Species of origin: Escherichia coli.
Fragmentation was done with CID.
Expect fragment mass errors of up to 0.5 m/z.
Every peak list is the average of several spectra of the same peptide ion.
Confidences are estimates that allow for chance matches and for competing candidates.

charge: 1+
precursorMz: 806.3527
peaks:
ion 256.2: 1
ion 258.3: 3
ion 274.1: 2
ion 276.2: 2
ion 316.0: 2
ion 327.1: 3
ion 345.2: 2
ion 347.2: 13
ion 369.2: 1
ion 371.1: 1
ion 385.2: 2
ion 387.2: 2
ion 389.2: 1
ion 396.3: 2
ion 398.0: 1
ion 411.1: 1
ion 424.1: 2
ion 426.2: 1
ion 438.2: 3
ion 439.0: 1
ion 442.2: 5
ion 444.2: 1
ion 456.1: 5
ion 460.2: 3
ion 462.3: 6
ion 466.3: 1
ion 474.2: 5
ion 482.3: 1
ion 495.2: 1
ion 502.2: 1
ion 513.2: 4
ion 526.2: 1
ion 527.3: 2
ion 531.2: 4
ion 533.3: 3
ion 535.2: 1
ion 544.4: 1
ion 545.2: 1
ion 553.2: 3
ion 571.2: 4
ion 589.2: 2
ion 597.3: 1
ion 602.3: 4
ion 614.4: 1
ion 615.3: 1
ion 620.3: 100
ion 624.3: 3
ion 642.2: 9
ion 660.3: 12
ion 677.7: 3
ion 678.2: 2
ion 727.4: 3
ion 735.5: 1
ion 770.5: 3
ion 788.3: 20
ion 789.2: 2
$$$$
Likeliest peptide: ADSADAEK
Probability: 0.99
Mods: none; Monoisotopic mass: 805.3454 Da; Explained intensity: 64%; Bonds covered: 5 of 7; Stretches of unproven order: A1-D2, A6-E7
What each peak is:
347.2  y3+
442.2  b5-H2O+
462.3  y4+
513.2  b6-H2O+
533.3  y5+
620.3  y6+
642.2  b7-H2O+
660.3  b7+
788.3  precursor-H2O+